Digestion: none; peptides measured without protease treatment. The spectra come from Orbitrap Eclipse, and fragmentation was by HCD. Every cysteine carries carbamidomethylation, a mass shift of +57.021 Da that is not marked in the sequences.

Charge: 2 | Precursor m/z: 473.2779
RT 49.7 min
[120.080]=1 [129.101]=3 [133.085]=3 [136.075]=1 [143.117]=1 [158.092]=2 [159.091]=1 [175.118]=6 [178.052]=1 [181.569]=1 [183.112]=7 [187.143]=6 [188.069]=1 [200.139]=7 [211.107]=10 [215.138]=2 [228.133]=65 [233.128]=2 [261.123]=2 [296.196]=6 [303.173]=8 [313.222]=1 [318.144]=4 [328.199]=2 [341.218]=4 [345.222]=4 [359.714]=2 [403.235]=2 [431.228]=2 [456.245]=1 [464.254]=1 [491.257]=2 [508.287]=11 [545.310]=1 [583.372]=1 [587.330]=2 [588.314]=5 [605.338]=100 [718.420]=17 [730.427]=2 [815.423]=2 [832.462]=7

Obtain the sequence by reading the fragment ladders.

The neutral mass of the precursor (m/z 473.2779, 2+) is 944.541 Da.

y series (read from the C-terminus; start 19.018, water plus a proton):
y1 175.118: +156.100 = R
y3 345.222: +170.104 = a gap consistent with A + V, or G + L/I
y4 508.287: +163.065 = Y
y5 605.338: +97.051 = P
y6 718.420: +113.082 = L/I
y7 832.462: +114.042 = N
MH+ - last y ion: 113.09 = L/I

b series, reading in from the N-terminus, initial value a proton (1.007):
b2 228.133: +227.126 = a gap consistent with A + R, or L/I + N, or Q + V
b3 341.218: +113.085 = L/I

Sequence with mass gaps: LNLPY{170.104}R. Each L may be isoleucine.

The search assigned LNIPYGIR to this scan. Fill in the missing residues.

Gap 170.104 -> GI (170.106)
Total: 944.544 Da calculated, 944.541 Da from the precursor.

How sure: very high, 99%
Peak assignments: y1 (175.118), y3 (345.222), y4 (508.287), y5 (605.338), y5^2 (303.173), y6 (718.420), y6^2 (359.714), y7 (832.462), b2 (228.133), b3 (341.218), y1-17 (158.092), y3-17 (328.199), y4-17 (491.257), y5-17 (588.314), b2-17 (211.107), a2 (200.139), a3 (313.222), internal PY-28 (233.128), internal PY (261.123), internal PYG (318.144), internal IPYG (431.228), Imm-Y (136.075)